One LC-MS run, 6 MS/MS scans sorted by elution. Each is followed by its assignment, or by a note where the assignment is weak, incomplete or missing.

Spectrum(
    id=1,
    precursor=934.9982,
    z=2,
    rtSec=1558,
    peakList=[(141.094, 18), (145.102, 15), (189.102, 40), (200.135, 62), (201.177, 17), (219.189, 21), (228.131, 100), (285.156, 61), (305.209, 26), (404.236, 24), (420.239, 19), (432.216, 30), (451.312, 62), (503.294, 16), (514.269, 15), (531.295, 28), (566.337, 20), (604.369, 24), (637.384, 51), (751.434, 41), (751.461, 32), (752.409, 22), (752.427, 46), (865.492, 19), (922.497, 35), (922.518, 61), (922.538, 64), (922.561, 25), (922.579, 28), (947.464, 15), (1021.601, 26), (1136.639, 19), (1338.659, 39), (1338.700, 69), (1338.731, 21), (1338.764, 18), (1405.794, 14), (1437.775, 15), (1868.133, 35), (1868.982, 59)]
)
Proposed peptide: NIGFVSDDVGLDADK[+304.2054] 0.99
Monoisotopic mass: 1867.9470 Da
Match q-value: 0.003
Order not fixed by the main ion series: N1-I2, S6-D8
Annotation: 228.13 is b(2), 285.16 is b(3), 432.22 is b(4), 451.31 is y(1), 503.29 is a(5), 514.27 is b(5)-NH3, 531.30 is b(5), 566.34 is y(2), 637.38 is y(3), 752.41 is y(4), 865.49 is y(5), 922.52 is y(6), 947.46 is b(9), 1021.60 is y(7), 1338.66 is y(10)

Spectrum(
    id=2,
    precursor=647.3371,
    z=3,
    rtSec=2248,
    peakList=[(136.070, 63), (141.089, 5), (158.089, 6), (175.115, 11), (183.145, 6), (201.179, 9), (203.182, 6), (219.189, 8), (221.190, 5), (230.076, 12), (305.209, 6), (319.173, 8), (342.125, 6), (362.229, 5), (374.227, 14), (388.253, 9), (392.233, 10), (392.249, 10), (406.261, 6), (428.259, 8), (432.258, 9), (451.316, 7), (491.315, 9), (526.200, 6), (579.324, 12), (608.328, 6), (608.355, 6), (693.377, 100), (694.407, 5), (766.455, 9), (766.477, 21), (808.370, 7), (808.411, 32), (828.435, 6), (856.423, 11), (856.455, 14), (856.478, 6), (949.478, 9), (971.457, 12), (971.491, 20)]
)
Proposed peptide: [+304.2054]-SVSDYLYNN[+0.9840]FLSGR 0.70 or [+304.2054]-SVSDYLYN[+0.9840]NFLSGR 0.30
Same sequence; the site is what is uncertain.
Annotation for the first candidate: 319.17 is y(3), 392.25 is b(1), 432.26 is y(4), 491.32 is b(2), 579.32 is y(5), 693.38 is b(4), 808.41 is y(7), 856.42 is b(5), 971.46 is y(8)

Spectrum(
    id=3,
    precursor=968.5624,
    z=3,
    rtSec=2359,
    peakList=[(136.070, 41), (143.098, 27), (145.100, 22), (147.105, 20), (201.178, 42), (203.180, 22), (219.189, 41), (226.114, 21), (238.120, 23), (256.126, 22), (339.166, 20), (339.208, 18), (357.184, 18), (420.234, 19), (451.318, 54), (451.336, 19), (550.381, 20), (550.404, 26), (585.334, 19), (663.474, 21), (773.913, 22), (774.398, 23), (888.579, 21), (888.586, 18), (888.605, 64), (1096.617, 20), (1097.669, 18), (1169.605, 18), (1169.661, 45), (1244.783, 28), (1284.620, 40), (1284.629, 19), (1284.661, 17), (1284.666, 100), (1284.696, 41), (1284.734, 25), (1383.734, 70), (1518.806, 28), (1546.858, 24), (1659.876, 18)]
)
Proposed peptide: [+304.2054]-DRIFFAN[+0.9840]DVYLPSATPGALVK[+304.2054] 0.85
Monoisotopic mass: 2902.6054 Da
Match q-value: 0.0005
Order not fixed by the main ion series: R2-N7, Y10-L11, P12-T15, P16-A18
Annotation: 420.23 is b(1), 451.32 is y(1), 550.38 is y(2), 663.47 is y(3), 888.58 is y(6), 1169.61 is b(7), 1284.66 is b(8), 1383.73 is b(9), 1659.88 is b(11)

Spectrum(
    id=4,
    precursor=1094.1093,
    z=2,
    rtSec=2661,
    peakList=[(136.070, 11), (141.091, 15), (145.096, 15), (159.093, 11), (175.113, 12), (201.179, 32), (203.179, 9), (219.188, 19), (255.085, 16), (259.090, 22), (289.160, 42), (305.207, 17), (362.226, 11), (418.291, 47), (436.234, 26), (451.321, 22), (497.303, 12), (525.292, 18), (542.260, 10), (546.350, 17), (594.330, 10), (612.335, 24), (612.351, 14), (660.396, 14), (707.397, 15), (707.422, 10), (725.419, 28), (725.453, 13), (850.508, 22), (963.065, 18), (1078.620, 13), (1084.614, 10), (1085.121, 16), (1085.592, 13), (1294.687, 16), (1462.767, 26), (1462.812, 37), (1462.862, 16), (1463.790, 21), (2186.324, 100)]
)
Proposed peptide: [+304.2054]-IQNEGTVAYYLLLDNR with an M+1 precursor 0.50
Annotation: 289.16 is y(2), 418.29 is b(1), 546.35 is b(2), 612.35 is y(5)-H2O, 660.40 is b(3), 725.42 is y(6)-H2O

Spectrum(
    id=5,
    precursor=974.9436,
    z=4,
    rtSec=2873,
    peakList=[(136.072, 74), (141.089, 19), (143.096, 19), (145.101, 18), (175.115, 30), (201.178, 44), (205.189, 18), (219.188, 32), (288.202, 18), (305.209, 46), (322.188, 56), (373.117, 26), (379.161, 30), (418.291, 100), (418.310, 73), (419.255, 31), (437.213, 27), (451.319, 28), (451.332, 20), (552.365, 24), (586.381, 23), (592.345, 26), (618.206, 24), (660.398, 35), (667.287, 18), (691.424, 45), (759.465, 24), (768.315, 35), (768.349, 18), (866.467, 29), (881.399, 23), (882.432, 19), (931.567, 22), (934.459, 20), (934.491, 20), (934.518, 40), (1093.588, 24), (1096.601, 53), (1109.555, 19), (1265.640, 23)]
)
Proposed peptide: [+304.2054]-LPAETGEDDDTGYDEC[+57.0215]IVPC[+57.0215]DMNLITDDDFR with an M+1 precursor 0.55 or [+304.2054]-LPAETGEDDDTGYDEC[+57.0215]IVPC[+57.0215]DMN[+0.9840]LITDDDFR 0.05
Either deamidation, or the instrument picked a heavier isotope.
Annotation for the first candidate: 322.19 is y(2), 373.12 is internal PC[+57.0215]D, 418.29 is b(1), 437.21 is y(3), 586.38 is b(3), 768.32 is y(6), 881.40 is y(7)

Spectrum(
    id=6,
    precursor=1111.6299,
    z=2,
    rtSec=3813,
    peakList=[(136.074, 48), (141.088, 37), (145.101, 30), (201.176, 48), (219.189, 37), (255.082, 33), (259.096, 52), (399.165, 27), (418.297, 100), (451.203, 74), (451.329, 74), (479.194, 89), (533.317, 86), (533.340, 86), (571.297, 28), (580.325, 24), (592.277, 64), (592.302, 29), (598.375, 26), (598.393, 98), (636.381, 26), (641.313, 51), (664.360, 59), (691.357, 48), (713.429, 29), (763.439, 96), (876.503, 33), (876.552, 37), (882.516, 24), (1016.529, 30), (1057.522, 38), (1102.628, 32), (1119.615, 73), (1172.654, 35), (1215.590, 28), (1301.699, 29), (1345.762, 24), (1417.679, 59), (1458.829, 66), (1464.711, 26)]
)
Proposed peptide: [+304.2054]-IDMVLNEFLEDFK[+304.2054] with an M+1 precursor 0.99
Monoisotopic mass: 2220.1962 Da
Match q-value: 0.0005
Order not fixed by the main ion series: N6-E7, F8-D11, F12-K13
Annotation: 418.30 is b(1), 533.32 is b(2), 598.39 is y(2), 636.38 is a(3), 664.36 is b(3), 763.44 is b(4), 876.50 is b(5), 1102.63 is y(6), 1119.62 is b(7)

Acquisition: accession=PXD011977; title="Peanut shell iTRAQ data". The sample material stems from Arachis hypogaea. iTRAQ-labelled peptides pooled, fractionated by high-pH (pH 9.8) reversed-phase HPLC on a Prominence system, fractions analysed on a TripleTOF 5600. Sample conditions: run type: fraction series; material: shell; extract: high-pH reversed-phase peptide fraction; itraq channels: mixed treatment conditions. Protease used: trypsin. The measurements were made on TripleTOF 5600.